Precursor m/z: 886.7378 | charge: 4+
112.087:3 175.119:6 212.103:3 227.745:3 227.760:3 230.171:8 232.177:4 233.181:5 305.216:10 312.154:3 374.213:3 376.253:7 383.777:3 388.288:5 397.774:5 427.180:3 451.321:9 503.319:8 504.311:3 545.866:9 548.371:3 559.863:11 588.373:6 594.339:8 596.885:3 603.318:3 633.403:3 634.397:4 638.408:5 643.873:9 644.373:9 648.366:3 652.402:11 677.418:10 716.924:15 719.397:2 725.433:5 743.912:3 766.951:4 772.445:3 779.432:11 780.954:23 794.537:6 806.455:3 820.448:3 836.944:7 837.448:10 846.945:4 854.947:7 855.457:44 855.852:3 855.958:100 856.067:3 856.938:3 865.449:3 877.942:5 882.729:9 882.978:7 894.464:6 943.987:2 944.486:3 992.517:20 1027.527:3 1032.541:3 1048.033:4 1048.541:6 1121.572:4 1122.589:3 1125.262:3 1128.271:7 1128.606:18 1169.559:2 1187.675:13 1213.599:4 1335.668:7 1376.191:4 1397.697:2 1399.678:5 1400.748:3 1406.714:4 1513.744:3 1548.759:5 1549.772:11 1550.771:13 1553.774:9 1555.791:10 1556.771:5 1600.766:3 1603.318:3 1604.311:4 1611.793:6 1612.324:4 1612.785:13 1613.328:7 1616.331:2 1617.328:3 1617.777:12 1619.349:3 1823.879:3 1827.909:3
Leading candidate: (tmtpro)-GK(tmtpro)PNIGQEQPVDDAAEVPQREPEK(tmtpro)
Match probability: 99%
Calculated mass: 3542.9151 Da | Precursor mass error: +2.0 ppm | Intensity explained: 34% | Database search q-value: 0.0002 | Measured neutral mass: 3542.922 Da
Ion assignments: 112.087 immonium R-NH3; 305.216 intact tag; 312.154 internal PVD; 397.774 b(2)^2; 427.180 internal PVDD; 451.321 y(1); 503.319 b(4)^2; 559.863 b(5)^2; 588.373 b(6)^2; 594.339 y(7)^2; 643.873 y(8)^2; 644.373 y(8)^2 isotope; 652.402 b(7)^2; 677.418 y(3); 716.924 b(8)^2; 743.912 y(10)^2; 772.445 b(9)-NH3^2; 779.432 y(11)^2; 780.954 b(9)^2; 794.537 b(2); 806.455 y(4); 836.944 y(12)^2; 837.448 y(12)^2 isotope; 894.464 y(13)^2; 943.987 y(14)^2; 944.486 y(14)^2 isotope; 992.517 y(15)^2; 1048.033 y(16)-NH3^2; 1048.541 y(16)-NH3^2 isotope; 1187.675 y(7); 1213.599 y(19)^2

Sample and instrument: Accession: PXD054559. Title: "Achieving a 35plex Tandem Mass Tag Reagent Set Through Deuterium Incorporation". Sample origin: Homo sapiens. Digestion protease: trypsin. Which fragmentation method? HCD.